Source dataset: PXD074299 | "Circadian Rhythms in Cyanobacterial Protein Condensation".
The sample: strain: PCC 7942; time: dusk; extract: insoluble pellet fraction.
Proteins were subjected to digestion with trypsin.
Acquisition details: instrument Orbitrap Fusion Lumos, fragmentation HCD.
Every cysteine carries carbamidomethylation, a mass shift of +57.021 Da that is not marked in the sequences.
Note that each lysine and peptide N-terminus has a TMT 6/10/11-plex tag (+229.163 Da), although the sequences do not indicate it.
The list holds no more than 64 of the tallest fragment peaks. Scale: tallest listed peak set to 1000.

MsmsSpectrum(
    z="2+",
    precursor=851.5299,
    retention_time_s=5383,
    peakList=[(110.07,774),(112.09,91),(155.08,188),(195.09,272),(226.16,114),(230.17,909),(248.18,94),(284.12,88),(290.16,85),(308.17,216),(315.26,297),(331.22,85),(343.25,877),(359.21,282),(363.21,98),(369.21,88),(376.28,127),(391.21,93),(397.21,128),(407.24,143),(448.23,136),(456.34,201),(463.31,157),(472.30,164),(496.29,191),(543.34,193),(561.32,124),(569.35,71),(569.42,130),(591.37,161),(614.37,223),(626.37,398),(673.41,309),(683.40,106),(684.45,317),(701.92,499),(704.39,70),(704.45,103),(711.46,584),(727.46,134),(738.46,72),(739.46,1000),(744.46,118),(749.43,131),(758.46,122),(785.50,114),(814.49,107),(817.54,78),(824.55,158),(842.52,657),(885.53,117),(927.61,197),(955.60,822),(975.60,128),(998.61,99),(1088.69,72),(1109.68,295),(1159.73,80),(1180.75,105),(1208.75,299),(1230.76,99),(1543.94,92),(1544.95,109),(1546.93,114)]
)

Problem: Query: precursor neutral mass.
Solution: Neutral mass = 2 × (m/z − 1.00728) = 1701.045 Da.

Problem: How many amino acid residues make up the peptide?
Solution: Residues: 12.

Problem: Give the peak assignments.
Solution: y1 376.28, y2 463.31, y3 591.37, y4 704.45, y5 817.54, y7 975.60, y8 1088.69, y9 1159.73, y10 1230.76, b1 359.21, b2 472.30, b3 543.34, b4 614.37, b5 727.46, b6 814.49, b7 885.53, b8 998.61, a1 331.22, prec-18^2 842.52, cleaved tag 230.17

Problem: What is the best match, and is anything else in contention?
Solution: EIAALSALIQSK
Certainty: 0.99

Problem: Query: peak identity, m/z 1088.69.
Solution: m/z 1088.69: y8, the last 8 residues (LSALIQSK), charge 1+.

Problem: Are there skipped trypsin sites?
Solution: Missed sites: 0.

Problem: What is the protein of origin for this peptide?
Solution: Diguanylate cyclase (GGDEF domain) (Synpcc7942_1298, Q31NP1), residues 136 to 147 (not unique: other genes encoding it, 1).

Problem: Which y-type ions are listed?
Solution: y1, y2, y3, y4, y5, y7, y8, y9 and y10.